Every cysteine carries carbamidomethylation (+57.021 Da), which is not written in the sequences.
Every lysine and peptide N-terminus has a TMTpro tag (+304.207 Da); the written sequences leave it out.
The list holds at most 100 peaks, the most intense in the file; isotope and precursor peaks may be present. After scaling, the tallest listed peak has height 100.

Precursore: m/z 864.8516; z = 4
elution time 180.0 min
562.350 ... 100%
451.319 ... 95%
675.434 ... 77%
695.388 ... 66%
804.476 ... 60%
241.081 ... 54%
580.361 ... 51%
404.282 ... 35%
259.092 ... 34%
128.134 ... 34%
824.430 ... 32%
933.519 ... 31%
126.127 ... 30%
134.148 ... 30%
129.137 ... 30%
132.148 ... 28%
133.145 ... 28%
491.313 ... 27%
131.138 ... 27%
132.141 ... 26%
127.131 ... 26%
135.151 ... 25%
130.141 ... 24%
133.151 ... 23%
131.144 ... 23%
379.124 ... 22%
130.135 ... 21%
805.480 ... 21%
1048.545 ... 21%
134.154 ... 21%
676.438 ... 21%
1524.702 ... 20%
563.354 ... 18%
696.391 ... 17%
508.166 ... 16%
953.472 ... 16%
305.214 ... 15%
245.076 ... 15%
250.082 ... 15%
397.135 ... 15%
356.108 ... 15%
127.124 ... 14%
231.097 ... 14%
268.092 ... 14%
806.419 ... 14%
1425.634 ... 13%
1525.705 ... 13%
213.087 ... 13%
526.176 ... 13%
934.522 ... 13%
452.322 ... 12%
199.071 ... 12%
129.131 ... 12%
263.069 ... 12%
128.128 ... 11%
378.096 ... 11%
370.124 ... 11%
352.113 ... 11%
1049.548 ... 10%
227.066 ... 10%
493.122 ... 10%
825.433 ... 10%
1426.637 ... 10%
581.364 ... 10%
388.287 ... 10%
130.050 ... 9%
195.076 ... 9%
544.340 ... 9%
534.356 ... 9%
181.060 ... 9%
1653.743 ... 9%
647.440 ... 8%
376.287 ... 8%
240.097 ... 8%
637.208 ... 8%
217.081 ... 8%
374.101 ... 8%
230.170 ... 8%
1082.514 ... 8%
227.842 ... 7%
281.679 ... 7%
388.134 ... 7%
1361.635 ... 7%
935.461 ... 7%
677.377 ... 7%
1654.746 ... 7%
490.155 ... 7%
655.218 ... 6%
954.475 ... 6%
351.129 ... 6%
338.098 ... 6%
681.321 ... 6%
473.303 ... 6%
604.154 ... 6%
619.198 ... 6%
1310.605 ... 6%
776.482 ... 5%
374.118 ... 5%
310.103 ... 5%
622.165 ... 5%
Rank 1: VSALEEDM[+15.9949]DDVES[+79.9663]S[+79.9663]EEEEEEDEK, probability 0.99
PTMs: oxidation on M8, phosphorylation on S13 and phosphorylation on S14
Monoisotopic mass: 3455.3757 Da
Explained intensity: 86%
Backbone bonds with an ion: 17 of 22
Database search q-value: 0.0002
From protein: Pre-mRNA-splicing factor 38A (PRPF38A, Q8NAV1)
Organism: Homo sapiens
Neutral mass: 3455.377 Da
Peak assignments: 451.319: y1+ | 580.361: y2+ | 695.388: y3+ | 824.430: y4+ | 953.472: y5+ | 1082.514: y6+ | 404.282: b1+ | 491.313: b2+ | 562.350: b3+ | 675.434: b4+ | 804.476: b5+ | 933.519: b6+ | 1048.545: b7+ | 1310.605: b9+ | 1425.634: b10+ | 1524.702: b11+ | 1653.743: b12+ | 281.679: y2-H2O++ | 677.377: y3-H2O+ | 806.419: y4-H2O+ | 935.461: y5-H2O+ | 473.303: b2-H2O+ | 544.340: b3-H2O+ | 1361.635: b10-CH4SO+ | 376.287: a1+ | 534.356: a3+ | 647.440: a4+ | 776.482: a5+ | 217.081: int ED-CO | 227.066: int ED-H2O | 231.097: int EE-CO | 241.081: int EE-H2O | 245.076: int ED | 259.092: int EE | 263.069: int DM[+15.9949] | 356.108: int EED-H2O | 370.124: int EEE-H2O | 374.118: int EED | 378.096: int DM[+15.9949]D | 388.134: int EEE | 493.122: int DM[+15.9949]DD | 305.214: cleaved tag | 126.127: reporter | 127.124: reporter | 127.131: reporter | 128.128: reporter | 128.134: reporter | 129.131: reporter | 129.137: reporter | 130.135: reporter | 130.141: reporter | 131.138: reporter | 131.144: reporter | 132.141: reporter | 132.148: reporter | 133.145: reporter | 133.151: reporter | 134.148: reporter | 134.154: reporter | 135.151: reporter | 452.322: y1+ isotope | 563.354: b3+ isotope | 581.364: y2+ isotope | 676.438: b4+ isotope | 696.391: y3+ isotope | 805.480: b5+ isotope | 825.433: y4+ isotope | 934.522: b6+ isotope | 954.475: y5+ isotope | 1049.548: b7+ isotope | 1426.637: b10+ isotope | 1525.705: b11+ isotope | 1654.746: b12+ isotope

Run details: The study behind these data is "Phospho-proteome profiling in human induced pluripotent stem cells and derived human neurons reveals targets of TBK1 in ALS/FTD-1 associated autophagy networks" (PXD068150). The sample derives from Homo sapiens. Sample conditions: method: TMTpro 18-plex, Orbitrap HCD MS2. Enzyme: trypsin. Fragmentation type: HCD.